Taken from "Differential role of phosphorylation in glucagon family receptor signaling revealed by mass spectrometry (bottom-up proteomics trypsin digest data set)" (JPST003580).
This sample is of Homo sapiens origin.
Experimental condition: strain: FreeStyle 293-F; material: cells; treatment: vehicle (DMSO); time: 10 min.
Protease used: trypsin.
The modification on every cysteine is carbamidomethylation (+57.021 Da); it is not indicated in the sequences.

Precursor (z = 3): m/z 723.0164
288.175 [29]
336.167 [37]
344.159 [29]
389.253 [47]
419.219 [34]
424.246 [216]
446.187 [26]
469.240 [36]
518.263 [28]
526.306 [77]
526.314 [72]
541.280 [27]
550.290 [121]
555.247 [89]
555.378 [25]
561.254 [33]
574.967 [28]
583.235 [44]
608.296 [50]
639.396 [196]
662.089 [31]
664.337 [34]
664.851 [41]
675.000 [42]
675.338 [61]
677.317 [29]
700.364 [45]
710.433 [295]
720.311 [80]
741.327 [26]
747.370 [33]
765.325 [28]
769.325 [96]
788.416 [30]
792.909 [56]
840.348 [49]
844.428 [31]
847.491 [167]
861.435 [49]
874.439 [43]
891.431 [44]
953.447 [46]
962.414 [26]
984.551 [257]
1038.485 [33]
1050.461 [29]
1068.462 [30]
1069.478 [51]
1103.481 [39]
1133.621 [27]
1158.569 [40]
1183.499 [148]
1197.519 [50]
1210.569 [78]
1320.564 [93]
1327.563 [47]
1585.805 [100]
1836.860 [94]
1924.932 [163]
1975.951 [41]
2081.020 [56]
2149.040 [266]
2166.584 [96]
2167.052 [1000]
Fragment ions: y3 +LTR = 389.253, y4 +H = 526.306, y5 +L = 639.396, y6 +A = 710.433, y7 +H = 847.491, y7^2 = 424.246, y8 +H = 984.551, y9^2 +D = 550.290, y11^2 +LD = 664.337, y13^2 +WA = 792.909, y14^2 +H = 861.435, y15 +D = 1836.860, y17^3 +VS = 675.000, b5 = 446.187, b7 +HW = 769.325, b8 +A = 840.348, b9 +L = 953.447, b10 +D = 1068.462, b11 +D = 1183.499, b12 +H = 1320.564, y9-H2O^2 = 541.280, b10-H2O = 1050.461, b13-H2O^2 = 720.311, a7 = 741.327, parent = 2167.052, y17^3+i = 675.338
Peptide candidates: {"SGVSDHWALDDHHALHLTR": "very strong"}
Elemental formula: C94H139N31O29
Calculated mass: 2166.0355 Da
Share of listed intensity explained: 63%
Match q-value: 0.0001
Protein match: Methylcrotonoyl-CoA carboxylase beta chain, mitochondrial (MCCC2, Q9HCC0)
Position in protein: 270-288
Measured neutral mass: 2166.027 Da